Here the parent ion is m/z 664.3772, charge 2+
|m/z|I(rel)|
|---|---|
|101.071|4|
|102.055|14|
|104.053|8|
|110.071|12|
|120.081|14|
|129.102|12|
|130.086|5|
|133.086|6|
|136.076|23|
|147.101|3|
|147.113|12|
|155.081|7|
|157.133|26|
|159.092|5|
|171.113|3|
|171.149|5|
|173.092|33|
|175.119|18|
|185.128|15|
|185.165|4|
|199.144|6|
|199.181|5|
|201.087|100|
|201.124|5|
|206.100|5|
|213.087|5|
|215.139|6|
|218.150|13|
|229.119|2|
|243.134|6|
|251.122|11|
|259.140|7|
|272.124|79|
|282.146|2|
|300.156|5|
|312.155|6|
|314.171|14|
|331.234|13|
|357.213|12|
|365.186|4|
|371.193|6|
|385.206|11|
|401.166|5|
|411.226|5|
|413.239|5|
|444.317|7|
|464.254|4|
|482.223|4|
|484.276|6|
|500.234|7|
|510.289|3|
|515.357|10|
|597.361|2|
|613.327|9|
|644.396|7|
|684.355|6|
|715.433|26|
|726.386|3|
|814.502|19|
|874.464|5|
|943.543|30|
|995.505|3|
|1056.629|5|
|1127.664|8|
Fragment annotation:
mz,ion
147.11,y1
218.15,y2
331.23,y3
444.32,y4
515.36,y5
644.40,y6
715.43,y7
814.50,y8
943.54,y9
1056.63,y10
1127.66,y11
201.09,b2
272.12,b3
385.21,b4
684.36,b7
129.10,y1-H2O
130.09,y1-NH3
201.12,y2-NH3
173.09,a2
357.21,a4
157.13,int(AI-CO)
171.11,int(VA)
185.13,int(AI)
215.14,int(IE-CO)
229.12,int(EV)
243.13,int(IE)
282.15,int(EVA-H2O)
300.16,int(EVA)
314.17,int(EAI)
371.19,int(VAEA)
413.24,int(AIEV)
102.06,immonium E
Sequence: AEAIEVAEALLAK
Certainty: 0.99
PTMs: none
Elemental formula: C59H102N14O20
Share of listed intensity explained: 71%
Bond coverage: 11 of 12
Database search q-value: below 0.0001
Measured neutral mass: 1326.740 Da
Residues the ladder does not order: A1-E2

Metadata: Digestion was done with trypsin. The mass spectrometer was Q Exactive.